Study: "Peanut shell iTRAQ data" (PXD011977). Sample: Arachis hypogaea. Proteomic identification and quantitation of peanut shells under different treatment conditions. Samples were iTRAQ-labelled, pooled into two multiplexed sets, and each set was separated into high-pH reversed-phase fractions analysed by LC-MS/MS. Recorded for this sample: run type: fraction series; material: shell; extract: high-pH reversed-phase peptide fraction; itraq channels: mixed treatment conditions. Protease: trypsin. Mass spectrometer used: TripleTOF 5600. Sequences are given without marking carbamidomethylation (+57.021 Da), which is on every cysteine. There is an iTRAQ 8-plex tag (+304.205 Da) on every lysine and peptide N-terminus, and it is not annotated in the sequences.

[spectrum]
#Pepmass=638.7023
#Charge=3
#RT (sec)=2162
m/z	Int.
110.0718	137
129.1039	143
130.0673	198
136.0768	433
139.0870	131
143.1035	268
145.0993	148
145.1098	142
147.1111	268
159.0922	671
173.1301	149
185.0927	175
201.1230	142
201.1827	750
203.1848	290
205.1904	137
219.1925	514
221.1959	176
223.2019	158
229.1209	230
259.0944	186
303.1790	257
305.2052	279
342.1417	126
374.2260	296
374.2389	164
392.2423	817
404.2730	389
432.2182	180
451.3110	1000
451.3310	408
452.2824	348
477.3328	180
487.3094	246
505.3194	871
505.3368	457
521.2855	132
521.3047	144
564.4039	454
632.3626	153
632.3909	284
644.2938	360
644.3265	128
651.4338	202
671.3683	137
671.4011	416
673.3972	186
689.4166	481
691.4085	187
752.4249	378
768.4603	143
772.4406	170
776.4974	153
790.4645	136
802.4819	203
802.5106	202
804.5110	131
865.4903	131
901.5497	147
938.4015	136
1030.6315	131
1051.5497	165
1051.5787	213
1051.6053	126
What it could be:
#1 FSVGGLADVAEIK, fairly high
Chemical formula: C73[13C]14H144N20[15N]2O25
Calculated monoisotopic mass: 1913.1083 Da
Share of listed intensity explained: 11%
Measured neutral mass: 1913.085 Da
Stretches of unproven order: S2-G5, L6-D8, V9-E11, I12-K13
Interpreted peaks:
564.4039: y2
452.2824: b1
752.4249: b5
1051.5787: b8
374.2260: y4-NH3²⁺
521.3047: b2-H2O